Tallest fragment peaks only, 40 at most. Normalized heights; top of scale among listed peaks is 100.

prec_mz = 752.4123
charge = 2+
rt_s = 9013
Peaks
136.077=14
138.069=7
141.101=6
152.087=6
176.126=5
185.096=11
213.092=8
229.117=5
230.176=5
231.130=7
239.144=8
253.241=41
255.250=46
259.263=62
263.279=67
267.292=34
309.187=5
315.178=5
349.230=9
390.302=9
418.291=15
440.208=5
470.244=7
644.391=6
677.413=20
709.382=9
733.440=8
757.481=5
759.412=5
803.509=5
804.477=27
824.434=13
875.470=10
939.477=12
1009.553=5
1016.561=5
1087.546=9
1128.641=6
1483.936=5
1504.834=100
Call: (+304.21)-LDISAPDLNLE
Posterior probability: 50%
Competing matches: something unlisted, 50%
Observed mass: 1502.810 Da
Peaks accounted for: 390.302 a1 | 418.291 b1 | 733.440 b4 | 804.477 b5 | 1016.561 b7

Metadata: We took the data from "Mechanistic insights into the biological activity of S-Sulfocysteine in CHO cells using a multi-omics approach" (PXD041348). This sample is of Cricetulus griseus origin. Recorded for this sample: run type: fraction series; strain: CHO-K1 GS; material: cells; extract: tryptic peptides, high pH reversed-phase fraction; fraction: fraction 2. Proteolysis was carried out with trypsin. These spectra were measured on timsTOF Pro.